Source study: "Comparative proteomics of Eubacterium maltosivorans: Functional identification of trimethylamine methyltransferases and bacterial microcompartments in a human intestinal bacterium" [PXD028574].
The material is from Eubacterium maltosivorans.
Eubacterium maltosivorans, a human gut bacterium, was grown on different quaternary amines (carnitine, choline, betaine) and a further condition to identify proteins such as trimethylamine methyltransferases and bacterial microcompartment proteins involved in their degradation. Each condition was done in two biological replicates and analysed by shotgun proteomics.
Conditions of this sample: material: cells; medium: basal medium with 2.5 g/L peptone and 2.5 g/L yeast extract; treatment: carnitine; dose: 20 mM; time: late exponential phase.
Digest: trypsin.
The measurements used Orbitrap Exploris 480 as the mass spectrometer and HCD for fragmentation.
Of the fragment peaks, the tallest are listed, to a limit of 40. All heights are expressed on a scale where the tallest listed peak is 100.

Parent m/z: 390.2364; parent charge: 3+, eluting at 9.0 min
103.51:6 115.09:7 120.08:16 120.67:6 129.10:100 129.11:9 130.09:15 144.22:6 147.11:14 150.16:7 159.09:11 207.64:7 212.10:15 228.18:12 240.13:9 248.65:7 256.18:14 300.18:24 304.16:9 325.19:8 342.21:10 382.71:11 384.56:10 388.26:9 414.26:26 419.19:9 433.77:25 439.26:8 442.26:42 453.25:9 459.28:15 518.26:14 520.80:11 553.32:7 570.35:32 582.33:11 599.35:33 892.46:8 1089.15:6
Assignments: b2-NH3^2 (120.08), y1-H2O (129.10), a1 (129.11), y1-NH3 (130.09), y1 (147.11), immonium W (159.09), PN internal (212.10), a2 (228.18), b2 (256.18), y5^2 (300.18), b6-NH3^2 (382.71), p-NH3^3 (384.56), y3 (388.26), a3 (414.26), b7-NH3^2 (439.26), b3 (442.26), b4-NH3 (553.32), b4 (570.35), y5-NH3 (582.33), y5 (599.35)
Ranking:
1) RVWKPNLQK 99%
Modified residues: none
Chemical formula: C54H89N17O12
Bond coverage: 5 of 8
Source protein: Large ribosomal subunit protein bL28 (rpmB, A0A4P9C6C1)
Position in protein: 27-35
Measured neutral mass: 1167.687 Da